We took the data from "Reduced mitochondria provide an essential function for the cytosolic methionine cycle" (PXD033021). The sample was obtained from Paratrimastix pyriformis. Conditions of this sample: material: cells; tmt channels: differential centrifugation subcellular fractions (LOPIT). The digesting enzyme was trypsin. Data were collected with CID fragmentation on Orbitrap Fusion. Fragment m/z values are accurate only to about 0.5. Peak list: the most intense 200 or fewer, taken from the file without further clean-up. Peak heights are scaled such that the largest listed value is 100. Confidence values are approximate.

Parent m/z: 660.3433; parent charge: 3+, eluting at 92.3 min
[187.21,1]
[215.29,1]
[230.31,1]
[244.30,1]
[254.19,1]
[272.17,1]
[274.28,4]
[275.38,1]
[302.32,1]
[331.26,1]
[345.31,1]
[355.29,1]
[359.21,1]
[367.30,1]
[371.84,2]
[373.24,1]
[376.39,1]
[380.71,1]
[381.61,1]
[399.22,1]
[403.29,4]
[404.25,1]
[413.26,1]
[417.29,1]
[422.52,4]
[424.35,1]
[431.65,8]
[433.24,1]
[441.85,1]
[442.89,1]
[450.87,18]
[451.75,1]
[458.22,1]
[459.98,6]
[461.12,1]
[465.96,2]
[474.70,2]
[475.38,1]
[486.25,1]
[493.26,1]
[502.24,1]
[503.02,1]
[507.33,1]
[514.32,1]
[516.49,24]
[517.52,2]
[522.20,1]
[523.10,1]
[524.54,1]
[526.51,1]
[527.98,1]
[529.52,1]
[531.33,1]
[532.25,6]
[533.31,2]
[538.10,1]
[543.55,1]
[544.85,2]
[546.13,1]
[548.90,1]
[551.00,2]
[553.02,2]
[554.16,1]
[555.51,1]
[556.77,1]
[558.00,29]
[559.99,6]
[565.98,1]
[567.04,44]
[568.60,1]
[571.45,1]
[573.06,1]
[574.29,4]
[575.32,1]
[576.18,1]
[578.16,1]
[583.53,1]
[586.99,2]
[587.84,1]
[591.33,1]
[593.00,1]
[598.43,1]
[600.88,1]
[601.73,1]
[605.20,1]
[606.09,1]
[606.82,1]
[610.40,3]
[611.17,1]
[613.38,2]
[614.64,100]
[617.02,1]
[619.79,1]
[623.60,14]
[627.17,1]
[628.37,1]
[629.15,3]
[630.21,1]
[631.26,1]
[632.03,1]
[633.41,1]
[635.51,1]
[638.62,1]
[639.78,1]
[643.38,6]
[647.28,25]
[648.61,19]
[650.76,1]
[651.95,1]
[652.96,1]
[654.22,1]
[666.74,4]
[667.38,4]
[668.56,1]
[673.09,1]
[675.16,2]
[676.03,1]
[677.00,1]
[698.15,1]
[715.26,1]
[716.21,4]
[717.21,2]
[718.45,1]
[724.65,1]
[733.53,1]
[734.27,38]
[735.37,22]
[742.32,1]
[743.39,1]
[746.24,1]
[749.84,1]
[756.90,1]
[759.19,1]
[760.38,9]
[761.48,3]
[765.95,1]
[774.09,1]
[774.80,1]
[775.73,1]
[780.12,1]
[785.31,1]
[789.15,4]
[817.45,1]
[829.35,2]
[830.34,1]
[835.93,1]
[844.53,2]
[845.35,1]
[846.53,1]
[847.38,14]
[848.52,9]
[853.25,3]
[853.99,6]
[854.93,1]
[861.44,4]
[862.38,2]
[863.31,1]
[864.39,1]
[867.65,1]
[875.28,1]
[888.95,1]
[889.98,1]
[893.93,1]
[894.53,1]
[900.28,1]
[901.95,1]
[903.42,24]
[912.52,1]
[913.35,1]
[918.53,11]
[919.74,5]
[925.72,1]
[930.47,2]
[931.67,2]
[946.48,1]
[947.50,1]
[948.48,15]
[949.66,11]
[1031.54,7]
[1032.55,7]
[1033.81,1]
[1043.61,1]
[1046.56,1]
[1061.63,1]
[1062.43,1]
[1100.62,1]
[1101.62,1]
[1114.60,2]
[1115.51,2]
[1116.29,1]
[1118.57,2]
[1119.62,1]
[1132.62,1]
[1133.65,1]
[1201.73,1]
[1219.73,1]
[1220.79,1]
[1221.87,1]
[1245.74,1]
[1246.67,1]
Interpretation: [+229.1629]-ESGASVTGITLSDEEVR (confidence 99%)
PTMs: a TMT 6/10/11-plex tag on the N-terminus; Elemental formula: C79[13C]4H140N21[15N]O33; Error: +1.2 ppm; Explained intensity: 70%; Backbone bonds with an ion: 12 of 16; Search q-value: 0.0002; Protein match: Sterol 4-C-methyltransferase strm-1 (PAPYR_9081, A0ABQ8UBX8); Protein positions: 136-152; Organism: Paratrimastix pyriformis
Annotation:
- y_2, 274.28
- y_3, 403.29
- y_3 isotope, 404.25
- b_8-H2O^2, 450.87
- b_9^2, 516.49
- y_4, 532.25
- y_4 isotope, 533.31
- b_10-H2O^2, 558.00
- y_10^2, 559.99
- b_10^2, 567.04
- b_4, 574.29
- b_4 isotope, 575.32
- y_11^2, 610.40
- b_11-H2O^2, 614.64
- b_11^2, 623.60
- b_5-H2O, 643.38
- y_5, 647.28
- y_6-H2O, 716.21
- y_6-H2O isotope, 717.21
- y_6, 734.27
- y_6 isotope, 735.37
- b_6, 760.38
- b_6 isotope, 761.48
- y_7, 847.38
- y_7 isotope, 848.52
- b_7, 861.44
- b_7 isotope, 862.38
- b_16^2, 903.42
- b_8, 918.53
- y_8-H2O, 930.47
- y_8, 948.48
- y_8 isotope, 949.66
- b_9, 1031.54
- y_10, 1118.57
- y_10 isotope, 1119.62